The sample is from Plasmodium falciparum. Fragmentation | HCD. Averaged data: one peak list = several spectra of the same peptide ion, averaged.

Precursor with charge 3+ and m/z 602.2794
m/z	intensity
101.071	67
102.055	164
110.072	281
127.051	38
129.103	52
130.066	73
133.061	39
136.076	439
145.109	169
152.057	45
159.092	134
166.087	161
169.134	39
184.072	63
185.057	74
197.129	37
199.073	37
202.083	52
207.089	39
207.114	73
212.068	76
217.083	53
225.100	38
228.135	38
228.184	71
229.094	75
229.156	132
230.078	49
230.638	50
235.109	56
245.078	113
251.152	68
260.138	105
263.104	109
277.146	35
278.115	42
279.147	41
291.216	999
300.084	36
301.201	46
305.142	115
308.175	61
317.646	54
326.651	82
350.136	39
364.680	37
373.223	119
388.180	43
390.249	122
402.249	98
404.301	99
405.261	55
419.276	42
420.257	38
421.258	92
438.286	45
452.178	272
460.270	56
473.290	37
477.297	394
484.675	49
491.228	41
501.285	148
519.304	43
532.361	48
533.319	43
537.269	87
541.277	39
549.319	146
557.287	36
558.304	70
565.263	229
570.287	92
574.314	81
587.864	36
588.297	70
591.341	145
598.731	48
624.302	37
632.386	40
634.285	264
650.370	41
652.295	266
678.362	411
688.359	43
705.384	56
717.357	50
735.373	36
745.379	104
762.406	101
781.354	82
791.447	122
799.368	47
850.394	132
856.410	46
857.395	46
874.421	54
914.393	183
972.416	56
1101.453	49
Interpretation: [iTRAQ4plex]-C[Carbamidomethyl]M[Oxidation]LSFDEGNNWK[iTRAQ4plex]
Estimated confidence: 99%
Also possible: n/a
Molecular formula: C72[13C]6H117N19[15N]2O24S2
Monoisotopic mass: 1803.8164 Da
Matched intensity: 45%
From protein: Merozoite surface protein P92 (PF92, Q8ID66)
Protein positions: 191-202
Stretches of unproven order: none
Annotated peaks: imm. E (102.055); whole tag (145.109); imm. W (159.092); y2-NH3(2+) (230.638); a1 (277.146); y1 (291.216); b1 (305.142); internal-SFD (350.136); b2-CH4SO (388.180); b2 (452.178); y2-NH3 (460.270); y2 (477.297); a3 (537.269); b3 (565.263); y3-NH3 (574.314); b4-CH4SO (588.297); y3 (591.341); a4 (624.302); b4-H2O (634.285); b4 (652.295); y4-NH3 (688.359); y4 (705.384); b5-CH4SO (735.373); y5-NH3 (745.379); y5 (762.406); b5-H2O (781.354); b5 (799.368); b6-CH4SO (850.394); y6-NH3 (874.421); b6 (914.393)